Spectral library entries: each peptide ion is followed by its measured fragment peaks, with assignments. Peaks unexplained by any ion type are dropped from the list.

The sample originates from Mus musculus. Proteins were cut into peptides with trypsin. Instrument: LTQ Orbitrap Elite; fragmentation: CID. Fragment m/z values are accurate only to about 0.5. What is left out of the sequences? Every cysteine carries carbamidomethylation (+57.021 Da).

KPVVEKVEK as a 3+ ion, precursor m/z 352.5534
mz 464.41; rel 100; label y8 2+,
mz 128.98; rel 30; label y1-H2O,
mz 375.18; rel 14; label y3,
mz 147.18; rel 14; label y1,
mz 455.20; rel 11; label b8 2+ or y8-H2O 2+,
mz 731.57; rel 10; label y6,
mz 258.15; rel 5; label y2-H2O,
mz 553.25; rel 5; label b5,
mz 276.17; rel 4; label y2,
mz 252.25; rel 4; label y4 2+,
mz 503.33; rel 4; label y4,
mz 732.76; rel 3; label y6 isotope,
mz 325.38; rel 3; label b3,
mz 376.30; rel 2; label y3 isotope
Confidence: 0.99